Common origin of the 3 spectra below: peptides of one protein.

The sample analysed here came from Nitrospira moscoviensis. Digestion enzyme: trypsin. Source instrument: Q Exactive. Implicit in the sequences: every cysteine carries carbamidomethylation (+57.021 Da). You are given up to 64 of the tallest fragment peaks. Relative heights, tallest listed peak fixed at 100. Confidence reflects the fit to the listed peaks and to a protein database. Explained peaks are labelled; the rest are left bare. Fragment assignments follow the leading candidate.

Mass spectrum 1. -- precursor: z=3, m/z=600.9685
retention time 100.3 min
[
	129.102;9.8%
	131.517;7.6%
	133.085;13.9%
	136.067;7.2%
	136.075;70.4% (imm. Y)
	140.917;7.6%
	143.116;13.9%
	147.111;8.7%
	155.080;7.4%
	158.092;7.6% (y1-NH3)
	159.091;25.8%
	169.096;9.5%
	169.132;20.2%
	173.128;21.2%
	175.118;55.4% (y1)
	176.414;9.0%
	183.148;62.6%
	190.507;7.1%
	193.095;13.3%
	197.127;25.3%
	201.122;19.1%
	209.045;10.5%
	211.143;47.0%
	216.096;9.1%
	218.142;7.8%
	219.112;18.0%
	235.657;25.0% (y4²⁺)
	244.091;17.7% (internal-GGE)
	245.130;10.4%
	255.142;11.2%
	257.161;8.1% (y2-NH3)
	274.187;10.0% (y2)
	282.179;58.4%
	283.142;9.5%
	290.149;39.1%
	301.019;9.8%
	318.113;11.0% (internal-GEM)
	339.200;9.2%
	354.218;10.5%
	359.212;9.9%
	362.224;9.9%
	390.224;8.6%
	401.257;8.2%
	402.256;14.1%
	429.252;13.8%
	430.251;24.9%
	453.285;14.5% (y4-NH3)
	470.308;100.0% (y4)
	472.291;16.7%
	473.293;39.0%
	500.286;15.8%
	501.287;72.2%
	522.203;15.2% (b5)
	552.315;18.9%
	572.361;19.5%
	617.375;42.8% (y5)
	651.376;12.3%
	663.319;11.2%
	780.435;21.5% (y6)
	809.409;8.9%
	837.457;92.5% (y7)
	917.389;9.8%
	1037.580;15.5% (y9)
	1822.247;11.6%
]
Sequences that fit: {"FGGEMLESLGYFPVVR": "firm"}

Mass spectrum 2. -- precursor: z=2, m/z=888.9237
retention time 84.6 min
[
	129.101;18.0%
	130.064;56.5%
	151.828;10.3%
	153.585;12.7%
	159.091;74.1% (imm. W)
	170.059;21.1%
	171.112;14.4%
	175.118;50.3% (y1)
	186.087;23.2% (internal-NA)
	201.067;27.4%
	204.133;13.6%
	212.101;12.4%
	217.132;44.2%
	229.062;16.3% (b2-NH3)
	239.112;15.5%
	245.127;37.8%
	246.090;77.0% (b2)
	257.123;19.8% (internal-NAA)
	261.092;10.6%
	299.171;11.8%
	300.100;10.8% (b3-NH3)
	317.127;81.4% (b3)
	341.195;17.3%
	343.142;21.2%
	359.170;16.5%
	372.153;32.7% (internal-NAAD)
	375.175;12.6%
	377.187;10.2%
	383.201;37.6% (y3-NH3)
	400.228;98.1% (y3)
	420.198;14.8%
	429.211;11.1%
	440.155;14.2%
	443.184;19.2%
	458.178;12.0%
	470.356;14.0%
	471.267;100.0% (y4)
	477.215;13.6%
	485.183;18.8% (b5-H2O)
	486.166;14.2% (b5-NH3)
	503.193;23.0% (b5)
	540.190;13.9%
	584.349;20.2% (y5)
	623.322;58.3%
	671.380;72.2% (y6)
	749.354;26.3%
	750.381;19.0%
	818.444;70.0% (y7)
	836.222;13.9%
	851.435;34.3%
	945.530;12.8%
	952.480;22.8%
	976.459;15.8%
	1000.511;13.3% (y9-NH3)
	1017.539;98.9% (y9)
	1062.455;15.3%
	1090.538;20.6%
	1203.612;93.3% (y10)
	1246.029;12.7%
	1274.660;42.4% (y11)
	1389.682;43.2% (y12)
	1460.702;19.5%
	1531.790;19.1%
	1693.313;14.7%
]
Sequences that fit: {"MNAADAWQAFSIAPQR": "firm"}

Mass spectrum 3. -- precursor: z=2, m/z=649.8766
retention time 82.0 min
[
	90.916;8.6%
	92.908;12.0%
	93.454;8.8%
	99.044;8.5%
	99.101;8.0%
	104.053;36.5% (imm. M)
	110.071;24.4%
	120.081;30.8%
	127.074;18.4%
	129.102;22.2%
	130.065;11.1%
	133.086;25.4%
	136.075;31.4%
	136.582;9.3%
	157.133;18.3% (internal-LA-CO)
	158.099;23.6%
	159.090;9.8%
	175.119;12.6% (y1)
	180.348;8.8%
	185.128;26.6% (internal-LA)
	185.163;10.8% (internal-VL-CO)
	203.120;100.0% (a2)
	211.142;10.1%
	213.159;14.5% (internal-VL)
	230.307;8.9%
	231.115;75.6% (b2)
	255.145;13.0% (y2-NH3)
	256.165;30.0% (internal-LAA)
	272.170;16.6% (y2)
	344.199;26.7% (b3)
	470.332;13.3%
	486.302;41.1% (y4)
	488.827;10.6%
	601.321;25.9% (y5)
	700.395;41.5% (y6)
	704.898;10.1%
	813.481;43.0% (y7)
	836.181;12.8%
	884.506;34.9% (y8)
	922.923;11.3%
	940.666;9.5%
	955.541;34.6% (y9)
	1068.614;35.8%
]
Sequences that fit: {"MVLAAIVDITPR": "firm"}

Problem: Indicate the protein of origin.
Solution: histidine kinase (NITMOv2_0173, A0A0K2G6N9).

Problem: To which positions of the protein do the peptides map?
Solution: MVLAAIVDITPR (401-412), FGGEMLESLGYFPVVR (822-837), MNAADAWQAFSIAPQR (838-853).

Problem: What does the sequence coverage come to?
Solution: Coverage 5% (44/956 residues).